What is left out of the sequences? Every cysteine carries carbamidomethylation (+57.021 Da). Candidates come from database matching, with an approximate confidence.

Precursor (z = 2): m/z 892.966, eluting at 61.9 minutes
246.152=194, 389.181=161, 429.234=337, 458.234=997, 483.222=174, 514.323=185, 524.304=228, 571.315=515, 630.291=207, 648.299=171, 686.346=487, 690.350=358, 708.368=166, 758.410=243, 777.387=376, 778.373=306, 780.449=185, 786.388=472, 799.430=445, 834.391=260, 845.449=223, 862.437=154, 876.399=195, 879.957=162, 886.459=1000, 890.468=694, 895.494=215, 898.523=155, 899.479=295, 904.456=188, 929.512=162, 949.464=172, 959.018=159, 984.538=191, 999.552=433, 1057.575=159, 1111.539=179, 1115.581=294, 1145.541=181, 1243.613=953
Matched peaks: y2 = 246.152, y4 = 458.234, y5 = 571.315, y6 = 686.346, y7 = 799.430, y8 = 886.459, y9 = 999.552, y11 = 1243.613, b4 = 429.234, b7 = 786.388, b8 = 899.479, b5-H2O = 524.304
Peptide call: IIDSIEDLSLDIPDAR
Assignment confidence: confident
Mods: none; Formula: C77H129N19O29; Calculated monoisotopic mass: 1783.9204 Da; Matched intensity: 50%

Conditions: organism=Arabidopsis thaliana. The sample: extract: IgG bead affinity purification, in-gel tryptic digest. Peptides were produced with trypsin as the protease. The mass spectrometer used for acquisition was maXis.